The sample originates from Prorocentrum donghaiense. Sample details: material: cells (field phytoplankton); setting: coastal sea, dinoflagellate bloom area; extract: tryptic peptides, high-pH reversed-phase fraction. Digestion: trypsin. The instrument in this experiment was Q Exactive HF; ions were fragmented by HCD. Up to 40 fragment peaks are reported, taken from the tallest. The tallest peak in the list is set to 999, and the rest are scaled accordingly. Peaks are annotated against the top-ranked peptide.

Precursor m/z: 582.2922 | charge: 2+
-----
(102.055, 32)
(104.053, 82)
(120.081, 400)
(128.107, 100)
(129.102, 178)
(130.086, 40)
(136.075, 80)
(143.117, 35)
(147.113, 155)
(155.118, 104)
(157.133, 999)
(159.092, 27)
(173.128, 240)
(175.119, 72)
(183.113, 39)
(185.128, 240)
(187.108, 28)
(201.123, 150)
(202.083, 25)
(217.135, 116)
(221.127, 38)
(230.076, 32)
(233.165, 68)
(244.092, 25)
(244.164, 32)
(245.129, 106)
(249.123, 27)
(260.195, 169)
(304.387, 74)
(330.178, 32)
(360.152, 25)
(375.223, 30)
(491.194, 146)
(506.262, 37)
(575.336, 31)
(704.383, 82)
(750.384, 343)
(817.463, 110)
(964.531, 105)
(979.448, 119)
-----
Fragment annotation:
mz,ion
147.11,y1
260.20,y2
375.22,y3
506.26,y4
750.38,y6
979.45,y8
185.13,b2
129.10,y1-H2O
130.09,y1-NH3
157.13,a2
202.08,internal ND-CO
230.08,internal ND
245.13,internal PF
360.15,internal DPF
491.19,internal DPFM
104.05,imm. M
120.08,imm. F
First choice: AINDPFMDLK (prob. 0.99)
Modifications: none; Calculated monoisotopic mass: 1162.5692 Da; Error: +0.5 ppm; Intensity explained: 65%; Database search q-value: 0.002